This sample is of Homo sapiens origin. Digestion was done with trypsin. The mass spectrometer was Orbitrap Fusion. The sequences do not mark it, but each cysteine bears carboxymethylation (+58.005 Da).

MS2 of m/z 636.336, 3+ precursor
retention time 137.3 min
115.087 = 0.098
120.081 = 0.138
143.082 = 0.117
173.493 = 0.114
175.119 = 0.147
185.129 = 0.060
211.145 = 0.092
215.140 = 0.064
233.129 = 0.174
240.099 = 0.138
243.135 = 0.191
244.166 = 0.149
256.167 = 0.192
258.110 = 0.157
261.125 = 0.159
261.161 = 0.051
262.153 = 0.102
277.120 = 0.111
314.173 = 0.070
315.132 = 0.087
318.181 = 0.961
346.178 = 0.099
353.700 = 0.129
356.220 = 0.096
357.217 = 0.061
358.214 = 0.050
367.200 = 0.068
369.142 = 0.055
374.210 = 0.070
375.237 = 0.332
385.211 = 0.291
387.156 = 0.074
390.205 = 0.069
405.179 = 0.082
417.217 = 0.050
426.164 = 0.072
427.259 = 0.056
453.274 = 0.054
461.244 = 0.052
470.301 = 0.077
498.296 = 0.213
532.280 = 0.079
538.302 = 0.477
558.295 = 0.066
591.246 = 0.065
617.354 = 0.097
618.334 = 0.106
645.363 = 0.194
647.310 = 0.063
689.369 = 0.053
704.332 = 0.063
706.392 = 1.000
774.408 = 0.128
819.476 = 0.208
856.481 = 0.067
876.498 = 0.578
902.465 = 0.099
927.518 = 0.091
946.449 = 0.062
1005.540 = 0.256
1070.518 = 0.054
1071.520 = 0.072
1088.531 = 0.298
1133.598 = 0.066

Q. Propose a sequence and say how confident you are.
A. AALELFEQEGLAPYLSR
Probability correct: 0.99

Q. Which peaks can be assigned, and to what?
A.
m/z 175.119: y1
m/z 262.153: y2
m/z 375.237: y3
m/z 538.302: y4
m/z 318.181: y5++
m/z 706.392: y6
m/z 353.700: y6++
m/z 819.476: y7
m/z 876.498: y8
m/z 1005.540: y9
m/z 1133.598: y10
m/z 143.082: b2
m/z 256.167: b3
m/z 385.211: b4
m/z 498.296: b5
m/z 645.363: b6
m/z 774.408: b7
m/z 902.465: b8
m/z 1088.531: b10
m/z 358.214: y3-NH3
m/z 689.369: y6-NH3
m/z 558.295: y10-H2O++
m/z 367.200: b4-H2O
m/z 1070.518: b10-H2O
m/z 115.087: a2
m/z 357.217: a4
m/z 470.301: a5
m/z 185.129: AL internal
m/z 215.140: LE-CO internal
m/z 233.129: PY-CO internal
m/z 240.099: EQ-H2O internal
m/z 243.135: LE internal
m/z 258.110: EQ internal
m/z 261.125: PY internal
m/z 261.161: LF internal
m/z 277.120: FE internal
m/z 314.173: ALE internal
m/z 315.132: QEG internal
m/z 356.220: LEL internal
m/z 369.142: EQE-H2O internal
m/z 374.210: PYL internal
m/z 387.156: EQE internal
m/z 390.205: ELF internal
m/z 405.179: FEQ internal
m/z 427.259: ALEL internal
m/z 461.244: PYLS internal
m/z 120.081: imm F
m/z 1071.520: b10-H2O 13C

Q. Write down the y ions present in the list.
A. y1, y2, y3, y4, y5, y6, y7, y8, y9 and y10.

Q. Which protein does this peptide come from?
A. Bifunctional ligase/repressor BirA (birA, P06709, Escherichia coli), residues 248 to 264.

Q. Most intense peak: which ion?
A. It is y6 at m/z 706.392: the last 6 residues (APYLSR), charge 1+.

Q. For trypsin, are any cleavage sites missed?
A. No, none.